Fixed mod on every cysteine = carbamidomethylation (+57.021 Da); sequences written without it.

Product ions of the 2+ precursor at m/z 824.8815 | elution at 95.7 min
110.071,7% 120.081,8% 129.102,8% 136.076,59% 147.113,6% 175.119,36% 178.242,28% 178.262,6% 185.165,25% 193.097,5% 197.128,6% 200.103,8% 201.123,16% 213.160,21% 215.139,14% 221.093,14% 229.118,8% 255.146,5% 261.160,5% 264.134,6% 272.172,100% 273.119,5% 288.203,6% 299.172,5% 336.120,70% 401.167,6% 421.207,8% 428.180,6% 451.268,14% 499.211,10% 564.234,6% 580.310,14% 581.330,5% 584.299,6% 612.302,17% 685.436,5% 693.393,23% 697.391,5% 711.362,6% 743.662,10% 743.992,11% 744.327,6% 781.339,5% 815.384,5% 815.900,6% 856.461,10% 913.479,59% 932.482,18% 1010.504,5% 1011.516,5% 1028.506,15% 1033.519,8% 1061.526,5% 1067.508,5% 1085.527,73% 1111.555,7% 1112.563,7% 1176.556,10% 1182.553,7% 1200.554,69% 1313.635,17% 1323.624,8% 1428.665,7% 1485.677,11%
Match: YGDLDGDGYLEYLR, probability 99%
PTMs: none | Precursor error: +4.1 ppm
Identified fragments: y1 at 175.119 | y2 at 288.203 | y3 at 451.268 | y4 at 580.310 | y5 at 693.393 | y6 at 856.461 | y7 at 913.479 | y8 at 1028.506 | y9 at 1085.527 | y10 at 1200.554 | y11 at 1313.635 | y12 at 1428.665 | y13 at 1485.677 | b2 at 221.093 | b3 at 336.120 | b5 at 564.234 | y8-H2O at 1010.504 | y9-H2O at 1067.508 | y10-H2O at 1182.553 | a2 at 193.097 | internal-DL-CO at 201.123 | internal-DL at 229.118 | internal-GDLD at 401.167 | imm Y at 136.076 | y8-H2O isotope at 1011.516
Probably co-isolated: VIIFDEPTAYLDPR, charge 2, m/z 824.93; its peaks: b2 at 213.160 | y2 at 272.172 | y8 at 932.482 | y9 at 1061.526 | y10 at 1176.556 | y11 at 1323.624

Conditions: Organism of origin: Moorella thermoacetica ATCC 39073. Sample details: strain: ATCC 39073. Proteolysis was carried out with trypsin. Instrument = Orbitrap Fusion Lumos; fragmentation = HCD.